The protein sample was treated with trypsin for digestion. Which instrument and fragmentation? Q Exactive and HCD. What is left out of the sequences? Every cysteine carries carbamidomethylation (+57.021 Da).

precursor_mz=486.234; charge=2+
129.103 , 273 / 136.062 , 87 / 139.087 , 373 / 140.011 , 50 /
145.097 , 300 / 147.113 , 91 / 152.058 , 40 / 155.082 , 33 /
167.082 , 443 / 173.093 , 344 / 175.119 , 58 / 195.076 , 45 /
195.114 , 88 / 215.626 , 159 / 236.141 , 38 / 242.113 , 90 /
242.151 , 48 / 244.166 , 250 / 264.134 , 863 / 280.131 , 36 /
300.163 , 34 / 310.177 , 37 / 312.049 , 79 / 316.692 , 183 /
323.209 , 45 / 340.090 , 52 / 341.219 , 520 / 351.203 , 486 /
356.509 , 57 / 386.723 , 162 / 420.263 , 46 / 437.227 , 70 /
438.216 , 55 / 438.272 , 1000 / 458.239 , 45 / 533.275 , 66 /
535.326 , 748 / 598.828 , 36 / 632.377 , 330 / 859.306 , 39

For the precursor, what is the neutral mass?
It is 970.453 Da, since (m/z − 1.00728) × 2 gives that value.

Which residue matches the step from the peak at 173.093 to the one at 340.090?
The residue matching the gap of 166.997 is serine (S) with phosphorylation, residue mass 166.998.

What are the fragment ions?
438.272 -> y4; 535.326 -> y5; 341.219 -> y3; 351.203 -> y7-H3PO4^2+; 173.093 -> b2; 632.377 -> y6; 145.097 -> a2; 129.103 -> y1-H2O; 244.166 -> y2; 316.692 -> y6^2+; 386.723 -> y8-H3PO4^2+; 147.113 -> y1; 242.113 -> b3-H3PO4; 195.114 -> internal PP; 533.275 -> b6-H3PO4; 340.090 -> b3; 420.263 -> y4-H2O; 323.209 -> y3-H2O; 155.082 -> b2-H2O

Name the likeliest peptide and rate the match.
TAS[+79.9663]PPPPPK, very strong, 99%

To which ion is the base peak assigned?
The peak at m/z 438.272 is y4: the last 4 residues (PPPK), charge 1+.

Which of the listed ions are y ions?
y1, y2, y3, y4, y5 and y6.

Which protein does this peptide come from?
Serine/arginine repetitive matrix protein 1 (SRRM1, Q8IYB3), residues 614 to 622.